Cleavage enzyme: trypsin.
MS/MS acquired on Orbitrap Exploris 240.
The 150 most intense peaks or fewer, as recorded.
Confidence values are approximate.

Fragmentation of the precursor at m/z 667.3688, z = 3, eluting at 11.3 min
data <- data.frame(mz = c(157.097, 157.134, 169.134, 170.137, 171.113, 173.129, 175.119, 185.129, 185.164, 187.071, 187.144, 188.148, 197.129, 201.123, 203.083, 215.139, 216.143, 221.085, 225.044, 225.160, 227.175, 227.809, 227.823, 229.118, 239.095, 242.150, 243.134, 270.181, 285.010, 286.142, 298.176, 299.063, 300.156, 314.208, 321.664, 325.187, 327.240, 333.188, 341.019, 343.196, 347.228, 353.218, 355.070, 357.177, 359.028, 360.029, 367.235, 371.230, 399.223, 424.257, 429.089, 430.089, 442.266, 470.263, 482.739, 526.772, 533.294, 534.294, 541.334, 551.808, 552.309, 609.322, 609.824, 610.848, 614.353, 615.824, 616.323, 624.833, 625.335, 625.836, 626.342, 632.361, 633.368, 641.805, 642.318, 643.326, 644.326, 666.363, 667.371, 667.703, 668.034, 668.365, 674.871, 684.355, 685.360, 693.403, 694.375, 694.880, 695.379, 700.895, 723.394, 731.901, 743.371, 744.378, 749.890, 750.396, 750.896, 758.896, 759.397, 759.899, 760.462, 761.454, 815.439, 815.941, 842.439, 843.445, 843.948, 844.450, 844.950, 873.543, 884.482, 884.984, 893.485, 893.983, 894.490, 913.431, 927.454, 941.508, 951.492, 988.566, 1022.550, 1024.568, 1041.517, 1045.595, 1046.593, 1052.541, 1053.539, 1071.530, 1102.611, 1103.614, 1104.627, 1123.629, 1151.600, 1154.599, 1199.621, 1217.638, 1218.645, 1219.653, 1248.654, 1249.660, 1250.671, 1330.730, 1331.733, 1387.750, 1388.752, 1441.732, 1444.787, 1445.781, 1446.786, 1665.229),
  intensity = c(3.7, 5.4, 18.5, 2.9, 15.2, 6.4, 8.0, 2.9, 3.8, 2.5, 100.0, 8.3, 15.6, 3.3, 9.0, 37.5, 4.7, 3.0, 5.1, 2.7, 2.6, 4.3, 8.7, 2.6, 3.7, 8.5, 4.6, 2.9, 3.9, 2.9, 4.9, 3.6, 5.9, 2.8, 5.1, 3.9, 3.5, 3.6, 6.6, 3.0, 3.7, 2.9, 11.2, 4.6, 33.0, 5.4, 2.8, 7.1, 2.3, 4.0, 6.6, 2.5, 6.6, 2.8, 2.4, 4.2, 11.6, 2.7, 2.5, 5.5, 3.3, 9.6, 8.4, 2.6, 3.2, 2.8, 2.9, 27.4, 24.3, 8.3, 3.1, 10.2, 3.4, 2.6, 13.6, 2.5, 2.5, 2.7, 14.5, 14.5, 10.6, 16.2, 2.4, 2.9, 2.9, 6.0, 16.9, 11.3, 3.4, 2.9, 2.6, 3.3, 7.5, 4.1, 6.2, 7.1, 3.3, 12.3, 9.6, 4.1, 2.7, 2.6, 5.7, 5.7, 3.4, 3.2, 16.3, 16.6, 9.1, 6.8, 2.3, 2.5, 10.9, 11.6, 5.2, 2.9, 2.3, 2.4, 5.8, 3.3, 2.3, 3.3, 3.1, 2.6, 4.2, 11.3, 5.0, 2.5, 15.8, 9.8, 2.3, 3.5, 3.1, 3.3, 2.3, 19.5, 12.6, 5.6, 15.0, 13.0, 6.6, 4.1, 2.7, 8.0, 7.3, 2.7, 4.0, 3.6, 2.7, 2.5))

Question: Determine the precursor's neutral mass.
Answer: That works out to 1999.085 Da: (m/z − 1.00728) × 3.

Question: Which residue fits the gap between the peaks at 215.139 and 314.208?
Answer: The residue matching the gap of 99.069 is valine (V), residue mass 99.068.

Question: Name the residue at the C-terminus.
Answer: Lysine, symbol K.

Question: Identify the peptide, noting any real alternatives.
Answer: TIVGLEGLDGGDLKVGETVK
Estimated confidence: 99%

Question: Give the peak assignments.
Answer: 157.097: internal VG | 171.113: internal GL | 173.129: internal TV-CO | 187.071: internal EG | 187.144: a2 | 188.148: a2 M+1 | 197.129: b2-H2O | 201.123: internal TV | 215.139: b2 | 216.143: b2 M+1 | 229.118: internal LD | 243.134: internal LE | 270.181: internal IVG | 286.142: internal GLD | 300.156: internal GLE | 314.208: b3 | 347.228: y3 | 353.218: b4-H2O | 357.177: internal GLEG | 371.230: b4 | 399.223: internal VGLE | 533.294: y5 | 534.294: y5 M+1 | 551.808: y11++ | 552.309: y11++ M+1 | 609.322: y12++ | 609.824: y12++ M+1 | 614.353: y6-H2O | 632.361: y6 | 633.368: y6 M+1 | 667.371: p+++ | 667.703: p+++ M+1 | 668.034: p+++ M+2 | 668.365: p+++ M+3 | 694.375: y14++ | 694.880: y14++ M+1 | 695.379: y14++ M+2 | 749.890: y15-H2O++ | 750.396: y15-H2O++ M+1 | 750.896: y15-H2O++ M+2 | 758.896: y15++ | 759.397: y15++ M+1 | 759.899: y15++ M+2 | 760.462: y7 | 815.439: y16++ | 815.941: y16++ M+1 | 843.948: y17++ | 844.450: y17++ M+1 | 844.950: y17++ M+2 | 873.543: y8 | 884.482: y18-H2O++ | 884.984: y18-H2O++ M+1 | 893.485: y18++ | 893.983: y18++ M+1 | 894.490: y18++ M+2 | 941.508: y19-NH3++ | 988.566: y9 | 1045.595: y10 | 1102.611: y11 | 1103.614: y11 M+1 | 1199.621: y12-H2O | 1217.638: y12 | 1218.645: y12 M+1 | 1219.653: y12 M+2 | 1330.730: y13 | 1331.733: y13 M+1 | 1387.750: y14 | 1388.752: y14 M+1